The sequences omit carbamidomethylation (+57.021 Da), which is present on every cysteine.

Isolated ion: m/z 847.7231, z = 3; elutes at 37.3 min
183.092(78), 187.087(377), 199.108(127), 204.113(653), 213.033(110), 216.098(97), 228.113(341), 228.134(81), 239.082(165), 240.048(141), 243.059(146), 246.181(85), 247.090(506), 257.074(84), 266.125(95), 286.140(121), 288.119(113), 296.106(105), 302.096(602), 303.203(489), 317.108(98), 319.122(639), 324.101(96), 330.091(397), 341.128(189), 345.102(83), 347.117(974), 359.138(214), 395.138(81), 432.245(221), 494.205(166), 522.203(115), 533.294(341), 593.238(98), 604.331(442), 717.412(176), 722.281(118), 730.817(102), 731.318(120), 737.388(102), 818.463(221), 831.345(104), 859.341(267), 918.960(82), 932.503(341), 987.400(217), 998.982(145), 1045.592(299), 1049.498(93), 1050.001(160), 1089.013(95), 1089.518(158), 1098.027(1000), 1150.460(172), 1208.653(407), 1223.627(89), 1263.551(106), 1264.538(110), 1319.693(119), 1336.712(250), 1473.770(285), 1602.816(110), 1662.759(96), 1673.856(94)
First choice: WCPTCYAEHQYLNTLATEGVK
Estimated confidence: very strong, 99%
Modifications: only the fixed ones
Elemental formula: C112H165N29O35S2
Calculated monoisotopic mass: 2540.1464 Da
Share of listed intensity explained: 63%
Bond coverage: 18 of 20
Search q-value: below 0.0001
From protein: Thiol:disulfide interchange protein DsbE (Cytochrome c biogenesis protein CcmG) (dsbE, B6EJ33)
Protein positions: 77-97
Protein's organism: Aliivibrio salmonicida
Neutral mass: 2540.147 Da
Marked peaks:
183.092(78) = ?, 187.087(377) = ?, 199.108(127) = int PT, 204.113(653) = ?, 213.033(110) = ?, 216.098(97) = int NT, 228.113(341) = ?, 228.134(81) = int LN, 239.082(165) = ?, 240.048(141) = ?, 243.059(146) = ?, 246.181(85) = y2+, 247.090(506) = ?, 257.074(84) = ?, 266.125(95) = int HQ, 286.140(121) = int EGV, 288.119(113) = int TEG, 296.106(105) = int CY-CO, 302.096(602) = ?, 303.203(489) = y3+, 317.108(98) = ?, 319.122(639) = a2+, 324.101(96) = int CY, 330.091(397) = ?, 341.128(189) = int CPT-H2O, 345.102(83) = ?, 347.117(974) = b2+, 359.138(214) = int CPT, 395.138(81) = int CYA, 432.245(221) = y4+, 494.205(166) = ?, 522.203(115) = int PTCY, 533.294(341) = y5+, 593.238(98) = int PTCYA, 604.331(442) = y6+, 717.412(176) = y7+, 722.281(118) = int PTCYAE, 730.817(102) = ?, 731.318(120) = ?, 737.388(102) = y13++, 818.463(221) = y8+, 831.345(104) = ?, 859.341(267) = ?, 918.960(82) = y16++, 932.503(341) = y9+, 987.400(217) = ?, 998.982(145) = y17++, 1045.592(299) = y10+, 1049.498(93) = y18++, 1050.001(160) = y18++ M+1, 1089.013(95) = y19-H2O++, 1089.518(158) = y19-NH3++, 1098.027(1000) = y19++, 1150.460(172) = ?, 1208.653(407) = y11+, 1223.627(89) = ?, 1263.551(106) = ?, 1264.538(110) = ?, 1319.693(119) = y12-NH3+, 1336.712(250) = y12+, 1473.770(285) = y13+, 1602.816(110) = y14+, 1662.759(96) = ?, 1673.856(94) = y15+

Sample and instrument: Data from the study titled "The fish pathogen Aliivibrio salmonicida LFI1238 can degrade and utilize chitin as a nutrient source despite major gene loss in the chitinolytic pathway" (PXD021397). The origin of the sample is Aliivibrio salmonicida LFI1238. Sample details: strain: LFI1238; medium: minimal medium with 1% beta-chitin as sole carbon source; time: mid-exponential phase. The proteins underwent trypsin digestion. Which instrument and fragmentation? Q Exactive and HCD.